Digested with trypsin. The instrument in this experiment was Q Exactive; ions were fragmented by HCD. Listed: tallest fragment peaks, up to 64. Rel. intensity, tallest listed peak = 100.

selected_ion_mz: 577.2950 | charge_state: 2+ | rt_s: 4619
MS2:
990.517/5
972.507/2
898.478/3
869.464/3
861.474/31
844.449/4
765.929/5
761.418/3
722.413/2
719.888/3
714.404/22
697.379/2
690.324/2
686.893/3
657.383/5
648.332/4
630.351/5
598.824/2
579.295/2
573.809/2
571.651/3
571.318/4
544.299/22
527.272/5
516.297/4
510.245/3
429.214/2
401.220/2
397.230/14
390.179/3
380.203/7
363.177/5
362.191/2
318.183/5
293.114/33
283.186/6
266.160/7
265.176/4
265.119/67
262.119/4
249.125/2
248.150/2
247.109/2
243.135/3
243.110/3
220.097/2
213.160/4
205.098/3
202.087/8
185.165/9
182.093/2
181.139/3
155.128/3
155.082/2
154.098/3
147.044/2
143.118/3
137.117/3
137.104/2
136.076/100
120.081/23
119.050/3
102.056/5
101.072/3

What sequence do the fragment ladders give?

The precursor ion at m/z 577.2950 carries charge 2+, so its neutral mass is 1152.575 Da.

y-ion ladder, read starting at the C-terminus, from H2O plus a proton (19.018):
y1 155.128: +136.110 = K(+8.01)
y2 283.186: +128.058 = Q
y3 397.230: +114.044 = N
y4 544.299: +147.069 = F
y5 657.383: +113.084 = L/I
y6 714.404: +57.021 = G
y7 861.474: +147.070 = F
y8 990.517: +129.043 = E
From the final y ion to the full peptide (MH+): 163.07 = Y

The peptide YEFGIFNQK[Label:13C(6)15N(2)] is the match, with a theoretical mass of 1152.570 Da. The mass differences alone cannot distinguish L from I.

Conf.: 0.99
Annotation: 101.07 -> imm. Q | 102.06 -> imm. E | 120.08 -> imm. F | 136.08 -> imm. Y | 137.12 -> y1-18 | 155.13 -> y1 | 205.10 -> int FG | 243.11 -> int NQ | 262.12 -> int FN | 265.12 -> a2 | 265.18 -> y2-18 | 266.16 -> y2-17 | 283.19 -> y2 | 293.11 -> b2 | 318.18 -> int FGI | 380.20 -> y3-17 | 390.18 -> int FNQ | 397.23 -> y3 | 527.27 -> y4-17 | 544.30 -> y4 | 657.38 -> y5 | 697.38 -> y6-17 | 714.40 -> y6 | 844.45 -> y7-17 | 861.47 -> y7 | 972.51 -> y8-18 | 990.52 -> y8